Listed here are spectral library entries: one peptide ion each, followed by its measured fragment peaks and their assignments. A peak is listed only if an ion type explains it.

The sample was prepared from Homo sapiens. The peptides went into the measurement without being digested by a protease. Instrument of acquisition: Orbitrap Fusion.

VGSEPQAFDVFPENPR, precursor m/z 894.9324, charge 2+
199.071, 45 <SE-H2O internal>
217.082, 57 <SE internal>
226.119, 285 <b3-H2O>
244.128, 51 <b3>
272.171, 102 <y2>
297.155, 178 <PQA internal>
386.216, 72 <y3>
559.251, 204 <PQAFD internal>
612.308, 824 <y5>
708.852, 400 <y12^2>
759.379, 617 <y6>
858.449, 451 <y7>
973.472, 830 <y8>
1120.545, 992 <y9>
1191.576, 1000 <y10>
1319.626, 122 <y11>
1416.684, 983 <y12>
Assignment confidence: 99%